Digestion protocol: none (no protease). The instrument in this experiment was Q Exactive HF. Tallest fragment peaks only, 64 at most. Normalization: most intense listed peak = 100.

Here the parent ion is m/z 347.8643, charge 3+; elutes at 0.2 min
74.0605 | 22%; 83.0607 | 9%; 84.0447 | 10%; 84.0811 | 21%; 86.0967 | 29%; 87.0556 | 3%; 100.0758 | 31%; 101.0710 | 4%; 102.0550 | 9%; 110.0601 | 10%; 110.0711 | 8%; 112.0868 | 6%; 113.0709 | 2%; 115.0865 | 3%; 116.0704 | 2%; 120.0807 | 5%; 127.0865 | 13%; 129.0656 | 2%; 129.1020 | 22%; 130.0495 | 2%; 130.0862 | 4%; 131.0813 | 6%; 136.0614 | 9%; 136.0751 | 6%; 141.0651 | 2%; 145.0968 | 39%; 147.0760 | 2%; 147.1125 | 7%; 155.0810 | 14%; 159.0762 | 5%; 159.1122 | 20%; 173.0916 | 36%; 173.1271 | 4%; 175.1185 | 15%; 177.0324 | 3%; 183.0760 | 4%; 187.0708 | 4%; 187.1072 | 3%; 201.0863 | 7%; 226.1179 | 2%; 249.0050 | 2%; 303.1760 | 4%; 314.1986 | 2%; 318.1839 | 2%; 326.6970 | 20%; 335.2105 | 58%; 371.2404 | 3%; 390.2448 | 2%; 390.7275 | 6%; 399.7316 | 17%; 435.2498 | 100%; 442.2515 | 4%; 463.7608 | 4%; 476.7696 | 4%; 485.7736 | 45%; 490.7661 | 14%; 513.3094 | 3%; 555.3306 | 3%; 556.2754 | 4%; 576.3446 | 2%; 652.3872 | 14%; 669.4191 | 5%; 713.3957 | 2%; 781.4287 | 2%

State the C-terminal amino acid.
Proline (P)

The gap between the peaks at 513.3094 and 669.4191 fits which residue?
Peak-to-peak difference 156.1097; matches arginine (R), residue mass 156.1011.

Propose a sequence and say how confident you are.
AETARRLAGP
Confidence: 0.98

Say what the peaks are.
74.0605 → immonium T
84.0447 → immonium E-H2O
86.0967 → immonium L/I
101.0710 → int AG-CO
102.0550 → immonium E
112.0868 → immonium R-NH3
116.0704 → y1+
129.0656 → int AG
155.0810 → y2-H2O+
173.0916 → y2+
183.0760 → b2-H2O+
201.0863 → b2+
226.1179 → y3-H2O+
326.6970 → y6-NH3++
335.2105 → y6++
390.7275 → b7-H2O++
399.7316 → b7++
435.2498 → b8++
463.7608 → b9++
476.7696 → y9-H2O++
485.7736 → y9++
513.3094 → y5+
652.3872 → y6-NH3+
669.4191 → y6+
781.4287 → b7-NH3+